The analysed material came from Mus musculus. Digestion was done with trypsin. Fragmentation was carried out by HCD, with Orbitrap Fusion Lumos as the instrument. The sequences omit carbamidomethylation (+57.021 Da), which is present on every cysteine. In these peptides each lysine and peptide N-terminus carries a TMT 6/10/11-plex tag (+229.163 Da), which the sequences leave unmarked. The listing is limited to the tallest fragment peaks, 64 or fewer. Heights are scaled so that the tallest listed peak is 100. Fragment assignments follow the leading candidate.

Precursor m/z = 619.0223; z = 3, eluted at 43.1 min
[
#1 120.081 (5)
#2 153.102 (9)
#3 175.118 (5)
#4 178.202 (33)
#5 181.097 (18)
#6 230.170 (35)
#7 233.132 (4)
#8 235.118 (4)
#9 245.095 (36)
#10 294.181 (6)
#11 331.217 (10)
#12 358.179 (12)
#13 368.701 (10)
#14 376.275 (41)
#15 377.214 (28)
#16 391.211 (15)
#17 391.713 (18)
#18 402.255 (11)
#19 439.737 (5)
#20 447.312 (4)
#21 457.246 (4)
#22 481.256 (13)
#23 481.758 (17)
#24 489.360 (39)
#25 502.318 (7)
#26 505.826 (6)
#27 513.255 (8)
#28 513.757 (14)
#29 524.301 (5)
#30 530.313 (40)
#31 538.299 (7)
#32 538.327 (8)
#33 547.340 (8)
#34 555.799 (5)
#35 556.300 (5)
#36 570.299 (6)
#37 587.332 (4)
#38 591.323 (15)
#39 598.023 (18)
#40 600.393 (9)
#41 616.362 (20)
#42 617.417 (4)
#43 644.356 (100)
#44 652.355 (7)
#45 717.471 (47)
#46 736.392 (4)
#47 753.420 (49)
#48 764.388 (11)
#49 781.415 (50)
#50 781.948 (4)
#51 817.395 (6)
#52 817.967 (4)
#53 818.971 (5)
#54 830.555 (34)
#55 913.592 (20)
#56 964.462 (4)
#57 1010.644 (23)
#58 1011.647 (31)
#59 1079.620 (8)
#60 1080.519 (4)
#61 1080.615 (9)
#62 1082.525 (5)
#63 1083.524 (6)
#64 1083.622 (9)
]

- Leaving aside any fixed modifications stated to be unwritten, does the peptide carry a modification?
  Yes. Modification list: oxidation on M7.

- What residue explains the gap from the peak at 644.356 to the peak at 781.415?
  The match is histidine (H): gap 137.059, residue mass 137.059.

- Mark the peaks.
  376.275 [y1 +K], 489.360 [y2 +L], 717.471 [y4 +VE], 830.555 [y5 +L], 331.217 [b1 +T], 402.255 [b2 +A], 530.313 [b3 +Q], 644.356 [b4 +N], 781.415 [b5 +H], 391.211 [b5^2], 439.737 [b6^2 +P], 513.255 [b7^2 +M[Oxidation]], 600.393 [y3-H2O], 913.592 [y6-CH4SO], 1010.644 [y7-CH4SO], 764.388 [b5-NH3], 502.318 [a3], 616.362 [a4], 753.420 [a5], 235.118 [HP internal], 245.095 [PM[Oxidation] internal], 358.179 [PM[Oxidation]L internal], 457.246 [PM[Oxidation]LV internal], 230.170 [intact tag]

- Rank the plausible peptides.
  TAQNHPM[Oxidation]LVELK, 99%